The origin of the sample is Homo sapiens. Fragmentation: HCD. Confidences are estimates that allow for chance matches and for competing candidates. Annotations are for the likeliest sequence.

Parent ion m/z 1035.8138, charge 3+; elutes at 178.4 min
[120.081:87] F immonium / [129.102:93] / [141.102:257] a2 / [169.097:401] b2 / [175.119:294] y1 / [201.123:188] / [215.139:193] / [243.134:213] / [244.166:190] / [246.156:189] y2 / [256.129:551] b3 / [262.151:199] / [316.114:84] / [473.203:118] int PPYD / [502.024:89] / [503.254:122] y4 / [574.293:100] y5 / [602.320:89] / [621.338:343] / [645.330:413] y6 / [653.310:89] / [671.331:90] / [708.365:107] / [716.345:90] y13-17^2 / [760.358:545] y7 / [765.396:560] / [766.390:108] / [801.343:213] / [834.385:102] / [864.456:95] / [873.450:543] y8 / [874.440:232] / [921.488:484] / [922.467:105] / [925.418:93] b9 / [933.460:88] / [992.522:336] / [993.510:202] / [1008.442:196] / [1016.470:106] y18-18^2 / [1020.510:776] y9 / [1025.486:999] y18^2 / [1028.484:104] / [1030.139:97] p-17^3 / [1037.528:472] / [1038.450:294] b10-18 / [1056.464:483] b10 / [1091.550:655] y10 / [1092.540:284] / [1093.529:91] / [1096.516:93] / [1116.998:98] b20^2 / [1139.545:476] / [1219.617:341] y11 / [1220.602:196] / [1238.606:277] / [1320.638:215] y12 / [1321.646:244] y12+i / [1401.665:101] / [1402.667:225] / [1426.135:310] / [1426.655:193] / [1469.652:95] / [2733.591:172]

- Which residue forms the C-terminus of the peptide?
  Residue: arginine (R).

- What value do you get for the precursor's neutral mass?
  3104.420 Da, where the mass equals 3 times (m/z − 1.00728).

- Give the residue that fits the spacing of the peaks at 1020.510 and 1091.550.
  Spacing 71.040 -> alanine (A), residue mass 71.037.

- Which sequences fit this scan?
  1. PASPAEEDKMPPYDEQTQAFIDAAQEAR | 99%
Further peaks fit a co-eluting peptide: EILDEAYVM(ox)AGVGSPYVSR (2+, m/z 1036.51): 243.134: b2, 262.151: y2, 621.338: y5, 708.365: y6, 834.385: b7, 864.456: y8, 933.460: b8, 992.522: y10, 1139.545: y11